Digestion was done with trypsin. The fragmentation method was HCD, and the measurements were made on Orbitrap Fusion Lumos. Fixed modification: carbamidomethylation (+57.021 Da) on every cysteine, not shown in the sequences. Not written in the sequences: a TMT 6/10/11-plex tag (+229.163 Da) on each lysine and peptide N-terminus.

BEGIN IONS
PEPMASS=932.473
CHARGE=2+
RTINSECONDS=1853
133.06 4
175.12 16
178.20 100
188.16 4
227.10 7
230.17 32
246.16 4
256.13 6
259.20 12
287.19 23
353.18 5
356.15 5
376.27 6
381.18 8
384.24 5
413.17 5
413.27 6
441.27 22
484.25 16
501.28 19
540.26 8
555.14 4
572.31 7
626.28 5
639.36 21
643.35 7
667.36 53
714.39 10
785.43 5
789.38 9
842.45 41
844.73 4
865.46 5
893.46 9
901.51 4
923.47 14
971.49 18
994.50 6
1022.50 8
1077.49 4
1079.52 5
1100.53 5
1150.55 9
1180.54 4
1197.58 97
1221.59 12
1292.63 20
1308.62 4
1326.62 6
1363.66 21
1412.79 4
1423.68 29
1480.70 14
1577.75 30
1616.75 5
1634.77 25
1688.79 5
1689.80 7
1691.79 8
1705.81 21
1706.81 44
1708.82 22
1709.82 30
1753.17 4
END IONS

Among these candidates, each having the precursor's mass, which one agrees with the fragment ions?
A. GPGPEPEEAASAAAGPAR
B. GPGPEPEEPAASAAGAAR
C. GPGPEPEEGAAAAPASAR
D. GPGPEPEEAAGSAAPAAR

Final answer: C, GPGPEPEEGAAAAPASAR.

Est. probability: 99%
Ions assigned: 175.12 is y1; 227.10 is internal PE; 230.17 is tag ion; 246.16 is y2; 256.13 is internal PAS; 259.20 is a1; 287.19 is b1; 356.15 is internal EPE; 381.18 is internal PGPE; 384.24 is b2; 413.17 is internal PEEG; 413.27 is a3; 441.27 is b3; 484.25 is y5-NH3; 501.28 is y5; 572.31 is y6; 639.36 is a5; 643.35 is y7; 667.36 is b5; 714.39 is y8; 785.43 is y9; 789.38 is y17²⁺; 842.45 is y10; 865.46 is a7; 893.46 is b7; 923.47 is prec-H2O²⁺; 971.49 is y11; 994.50 is a8; 1022.50 is b8; 1079.52 is b9; 1100.53 is y12; 1150.55 is b10; 1197.58 is y13; 1221.59 is b11; 1292.63 is b12; 1308.62 is y14-H2O; 1326.62 is y14; 1363.66 is b13; 1423.68 is y15; 1480.70 is y16; 1577.75 is y17